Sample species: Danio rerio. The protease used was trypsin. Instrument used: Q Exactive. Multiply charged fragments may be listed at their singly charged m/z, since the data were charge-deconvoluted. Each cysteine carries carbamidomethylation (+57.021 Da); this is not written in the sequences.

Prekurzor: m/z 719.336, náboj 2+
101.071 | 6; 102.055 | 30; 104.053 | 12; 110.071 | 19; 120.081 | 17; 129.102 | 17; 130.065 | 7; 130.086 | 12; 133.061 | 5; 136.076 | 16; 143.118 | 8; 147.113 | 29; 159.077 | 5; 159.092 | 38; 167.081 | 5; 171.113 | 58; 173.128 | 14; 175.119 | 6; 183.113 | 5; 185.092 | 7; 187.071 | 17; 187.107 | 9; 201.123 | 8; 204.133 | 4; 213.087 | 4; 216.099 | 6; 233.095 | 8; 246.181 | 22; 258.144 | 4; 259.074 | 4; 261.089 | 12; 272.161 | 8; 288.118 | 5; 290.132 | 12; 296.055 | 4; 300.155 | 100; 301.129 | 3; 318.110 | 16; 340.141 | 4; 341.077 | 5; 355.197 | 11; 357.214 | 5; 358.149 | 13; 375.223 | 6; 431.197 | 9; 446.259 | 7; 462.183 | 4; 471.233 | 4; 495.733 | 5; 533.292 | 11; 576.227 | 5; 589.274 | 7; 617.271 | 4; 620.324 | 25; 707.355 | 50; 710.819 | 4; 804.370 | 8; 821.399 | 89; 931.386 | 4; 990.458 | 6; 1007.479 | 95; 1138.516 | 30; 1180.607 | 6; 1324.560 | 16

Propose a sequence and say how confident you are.
LGEMWNSSSAEVK (99%)

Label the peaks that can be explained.
147.113 -> y1, 246.181 -> y2, 375.223 -> y3, 446.259 -> y4, 533.292 -> y5, 620.324 -> y6, 707.355 -> y7, 821.399 -> y8, 1007.479 -> y9, 1138.516 -> y10, 171.113 -> b2, 300.155 -> b3, 431.197 -> b4, 617.271 -> b5, 129.102 -> y1-H2O, 130.086 -> y1-NH3, 357.214 -> y3-H2O, 804.370 -> y8-NH3, 990.458 -> y9-NH3, 495.733 -> y9-NH3^2, 143.118 -> a2, 272.161 -> a3, 710.819 -> p-NH3^2, 159.077 -> int(SA), 187.071 -> int(GE), 233.095 -> int(EM-CO), 261.089 -> int(EM), 288.118 -> int(SAE), 301.129 -> int(WN), 318.110 -> int(GEM), 102.055 -> immonium E, 104.053 -> immonium M, 159.092 -> immonium W

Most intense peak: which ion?
The peak at m/z 300.155 is the ion b3, which here means the first 3 residues (LGE), charge 1+.

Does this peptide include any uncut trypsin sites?
The peptide contains none.